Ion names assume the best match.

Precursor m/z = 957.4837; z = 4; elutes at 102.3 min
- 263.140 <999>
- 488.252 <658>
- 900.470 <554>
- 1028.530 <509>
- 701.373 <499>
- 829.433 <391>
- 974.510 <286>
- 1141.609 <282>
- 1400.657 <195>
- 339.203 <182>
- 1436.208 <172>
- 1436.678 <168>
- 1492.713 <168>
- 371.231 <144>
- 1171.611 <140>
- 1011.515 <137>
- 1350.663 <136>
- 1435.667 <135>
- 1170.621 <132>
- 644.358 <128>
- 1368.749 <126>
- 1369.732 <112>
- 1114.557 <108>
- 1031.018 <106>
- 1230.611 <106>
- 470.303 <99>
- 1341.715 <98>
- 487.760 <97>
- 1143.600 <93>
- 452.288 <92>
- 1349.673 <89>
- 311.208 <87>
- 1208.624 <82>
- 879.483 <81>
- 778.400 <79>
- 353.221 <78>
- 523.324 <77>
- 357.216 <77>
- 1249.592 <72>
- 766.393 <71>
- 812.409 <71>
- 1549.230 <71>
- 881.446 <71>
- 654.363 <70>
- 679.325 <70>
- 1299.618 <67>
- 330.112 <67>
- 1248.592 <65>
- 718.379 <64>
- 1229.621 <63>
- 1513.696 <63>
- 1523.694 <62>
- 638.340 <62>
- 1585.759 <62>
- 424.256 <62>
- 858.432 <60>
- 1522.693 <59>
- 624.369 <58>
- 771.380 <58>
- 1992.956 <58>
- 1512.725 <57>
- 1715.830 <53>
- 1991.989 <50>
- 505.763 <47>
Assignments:
- 263.140: y2
- 488.252: y5
- 644.358: y6
- 701.373: y7
- 829.433: y8
- 900.470: y9
- 1028.530: y10
- 1141.609: y11
- 1341.715: y13
- 357.216: b4
- 470.303: b5
- 1715.830: b17
- 858.432: b17²⁺
- 1991.989: b19
- 812.409: y8-NH3
- 1011.515: y10-NH3
- 339.203: b4-H2O
- 452.288: b5-H2O
- 523.324: b6-H2O
- 624.369: b7-H2O
- 1031.018: b20-H2O²⁺
- 371.231: ASVL internal
Call: VASVLATTTEDTGRSPEYLSFMESLLQAQGRPGAPF [highly likely]
Modified residues: none | Formula: C168H264N44O56S | Mass error: +4.5 ppm | Explained intensity: 57% | Bond coverage: 13 of 35 | Taxon: Mus musculus | Neutral mass: 3825.906 Da

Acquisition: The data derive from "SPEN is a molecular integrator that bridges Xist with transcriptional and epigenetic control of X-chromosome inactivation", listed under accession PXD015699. Origin (species): Mus musculus. Sample conditions: material: nuclear extract; extract: GFP-trap immunoprecipitate. Proteins were digested with trypsin. Instrument: Q Exactive HF-X; fragmentation: HCD.